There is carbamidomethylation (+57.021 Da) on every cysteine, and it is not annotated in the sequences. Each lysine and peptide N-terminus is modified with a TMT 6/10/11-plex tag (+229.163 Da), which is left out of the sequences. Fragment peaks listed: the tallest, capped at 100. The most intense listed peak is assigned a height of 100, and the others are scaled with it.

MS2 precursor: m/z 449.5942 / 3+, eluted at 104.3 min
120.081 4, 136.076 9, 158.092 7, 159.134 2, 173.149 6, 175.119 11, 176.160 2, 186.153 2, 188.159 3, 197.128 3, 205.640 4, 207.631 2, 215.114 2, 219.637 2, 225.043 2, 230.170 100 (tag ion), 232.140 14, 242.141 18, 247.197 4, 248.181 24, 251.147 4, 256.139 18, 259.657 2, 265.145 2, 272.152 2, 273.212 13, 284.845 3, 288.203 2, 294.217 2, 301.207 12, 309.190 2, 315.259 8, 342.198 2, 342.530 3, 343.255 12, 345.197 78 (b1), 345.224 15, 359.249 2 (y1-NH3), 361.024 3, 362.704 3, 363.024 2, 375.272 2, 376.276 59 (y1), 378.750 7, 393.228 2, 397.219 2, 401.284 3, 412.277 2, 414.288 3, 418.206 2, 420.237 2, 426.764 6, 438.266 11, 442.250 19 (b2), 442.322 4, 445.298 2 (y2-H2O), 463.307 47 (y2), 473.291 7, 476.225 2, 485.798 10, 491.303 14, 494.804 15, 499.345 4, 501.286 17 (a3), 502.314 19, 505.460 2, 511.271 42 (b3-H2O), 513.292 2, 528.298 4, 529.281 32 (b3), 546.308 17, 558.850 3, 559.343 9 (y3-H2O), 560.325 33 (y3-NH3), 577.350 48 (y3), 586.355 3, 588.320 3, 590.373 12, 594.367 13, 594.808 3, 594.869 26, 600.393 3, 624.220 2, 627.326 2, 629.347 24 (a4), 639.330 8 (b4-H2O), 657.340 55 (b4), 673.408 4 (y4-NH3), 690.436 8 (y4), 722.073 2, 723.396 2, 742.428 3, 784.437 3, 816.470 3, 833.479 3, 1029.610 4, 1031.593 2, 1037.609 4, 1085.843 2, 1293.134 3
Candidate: DPSQLNSK
Certainty: very strong, 99%
Elemental formula: C52[13C]8H101N13[15N]2O19
Monoisotopic mass: 1345.7607 Da
Error: +0.0 ppm
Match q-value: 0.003
Neutral mass: 1345.761 Da

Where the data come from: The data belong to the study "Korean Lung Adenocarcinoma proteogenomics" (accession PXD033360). The sample was obtained from Homo sapiens. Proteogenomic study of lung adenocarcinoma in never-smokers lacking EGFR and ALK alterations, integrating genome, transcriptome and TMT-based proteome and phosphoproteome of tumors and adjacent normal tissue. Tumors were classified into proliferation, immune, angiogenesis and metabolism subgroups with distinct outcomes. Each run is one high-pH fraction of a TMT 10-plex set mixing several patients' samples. Enzymatic digestion was performed using trypsin. Fragmentation by HCD; spectra measured on Q Exactive.